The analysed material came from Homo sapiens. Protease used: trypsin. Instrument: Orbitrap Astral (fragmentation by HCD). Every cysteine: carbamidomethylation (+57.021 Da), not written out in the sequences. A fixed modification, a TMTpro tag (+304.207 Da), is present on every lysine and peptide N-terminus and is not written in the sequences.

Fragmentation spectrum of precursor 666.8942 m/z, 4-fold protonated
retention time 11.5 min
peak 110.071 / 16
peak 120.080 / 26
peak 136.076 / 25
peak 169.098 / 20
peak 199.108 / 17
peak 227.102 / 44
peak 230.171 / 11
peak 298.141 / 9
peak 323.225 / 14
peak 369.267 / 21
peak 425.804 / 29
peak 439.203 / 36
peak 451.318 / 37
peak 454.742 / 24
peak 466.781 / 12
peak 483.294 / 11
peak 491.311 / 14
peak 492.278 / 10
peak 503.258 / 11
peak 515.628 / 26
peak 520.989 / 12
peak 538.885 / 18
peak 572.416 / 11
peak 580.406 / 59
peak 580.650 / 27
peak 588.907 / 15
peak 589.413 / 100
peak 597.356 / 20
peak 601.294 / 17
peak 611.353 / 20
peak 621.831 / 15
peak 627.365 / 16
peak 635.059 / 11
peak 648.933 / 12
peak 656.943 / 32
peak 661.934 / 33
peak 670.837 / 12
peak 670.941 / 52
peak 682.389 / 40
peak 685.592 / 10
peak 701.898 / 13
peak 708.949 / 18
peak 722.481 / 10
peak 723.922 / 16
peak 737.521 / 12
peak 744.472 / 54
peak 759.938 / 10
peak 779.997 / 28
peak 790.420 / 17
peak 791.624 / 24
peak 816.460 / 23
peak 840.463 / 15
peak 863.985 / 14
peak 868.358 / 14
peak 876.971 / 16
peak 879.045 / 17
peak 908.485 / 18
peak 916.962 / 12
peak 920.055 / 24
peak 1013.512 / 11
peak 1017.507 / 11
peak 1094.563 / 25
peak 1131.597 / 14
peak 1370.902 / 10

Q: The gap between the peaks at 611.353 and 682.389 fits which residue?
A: They sit 71.036 apart, and that matches alanine (A) (residue mass 71.037).

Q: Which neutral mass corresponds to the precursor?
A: 2663.548 Da, found by subtracting 1.00728 from the m/z and multiplying the difference by 4.

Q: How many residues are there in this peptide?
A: Peptide length = 15 residues.

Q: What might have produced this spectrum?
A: KIILTYFAPTPEACK (very high, 99%)

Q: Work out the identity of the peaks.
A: 451.318: y1, 611.353: y2, 682.389: y3, 908.485: y5, 454.742: y5(2+), 737.521: b1, 369.267: b1(2+), 425.804: b2(2+), 538.885: b4(2+), 589.413: b5(2+), 670.941: b6(2+), 744.472: b7(2+), 779.997: b8(2+), 879.045: b10(2+), 580.406: b5-H2O(2+), 661.934: b6-H2O(2+), 169.098: AP internal, 199.108: PT internal, 227.102: PE internal, 298.141: PEA internal, 120.080: immonium F, 136.076: immonium Y

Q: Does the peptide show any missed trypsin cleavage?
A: 1 missed, following K1.

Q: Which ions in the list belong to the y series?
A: y1, y2, y3 and y5.